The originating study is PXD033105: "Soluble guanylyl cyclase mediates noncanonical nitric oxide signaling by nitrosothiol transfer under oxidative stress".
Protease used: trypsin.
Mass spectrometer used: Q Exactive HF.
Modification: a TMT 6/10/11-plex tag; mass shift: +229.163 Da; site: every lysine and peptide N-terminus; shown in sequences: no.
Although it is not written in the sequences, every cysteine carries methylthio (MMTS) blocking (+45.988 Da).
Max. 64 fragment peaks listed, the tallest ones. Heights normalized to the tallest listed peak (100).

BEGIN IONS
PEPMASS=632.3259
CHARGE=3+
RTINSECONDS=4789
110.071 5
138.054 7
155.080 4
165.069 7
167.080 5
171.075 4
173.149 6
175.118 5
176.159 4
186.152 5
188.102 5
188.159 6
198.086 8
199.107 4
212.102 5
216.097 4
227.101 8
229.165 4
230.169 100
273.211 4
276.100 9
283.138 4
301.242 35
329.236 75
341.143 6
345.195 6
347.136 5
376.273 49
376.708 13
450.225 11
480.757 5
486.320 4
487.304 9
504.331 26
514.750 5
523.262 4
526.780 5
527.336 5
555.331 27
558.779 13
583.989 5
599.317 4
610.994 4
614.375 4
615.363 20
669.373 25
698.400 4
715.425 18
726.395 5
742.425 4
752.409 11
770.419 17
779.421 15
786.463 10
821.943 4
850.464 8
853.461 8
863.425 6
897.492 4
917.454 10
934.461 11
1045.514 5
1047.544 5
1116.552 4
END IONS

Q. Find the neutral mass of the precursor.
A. 1893.956 Da; that is (m/z − 1.00728) times 3.

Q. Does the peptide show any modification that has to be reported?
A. Yes, report oxidation on M6 and oxidation on M9.

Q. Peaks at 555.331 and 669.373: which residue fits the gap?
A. The two peaks differ by 114.042; this matches asparagine (N), residue mass 114.043.

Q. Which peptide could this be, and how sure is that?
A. VPENTM(ox)QAM(ox)QQK, very high, 99%

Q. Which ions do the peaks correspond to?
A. 230.169: whole tag, 329.236: b1, 376.273: y1, 301.242: a1, 555.331: b3, 504.331: y2, 669.373: b4, 615.363: y3-NH3, 715.425: y4-CH4SO, 770.419: b5, 779.421: y4, 752.409: b5-H2O, 786.463: y5-CH4SO, 917.454: b6, 276.100: int(M(ox)Q), 487.304: y2-NH3, 198.086: int(NT-H2O), 850.464: y5, 853.461: b6-CH4SO, 227.101: int(PE), 341.143: int(PEN), 1045.514: b7, 527.336: a3, 347.136: int(M(ox)QA), 188.102: int(NT-CO), 199.107: int(PE-CO), 1116.552: b8, 216.097: int(NT), 742.425: a5, 614.375: y3-H2O, 610.994: p-CH4SO 3+, 486.320: y2-H2O

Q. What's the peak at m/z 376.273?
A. m/z 376.273 is y1: the last residue (K), charge 1+.

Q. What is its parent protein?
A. Alpha-actinin-1 (Actn1, Q9Z1P2, Rattus norvegicus), residues 301 to 312; number of other genes with the same peptide: 1.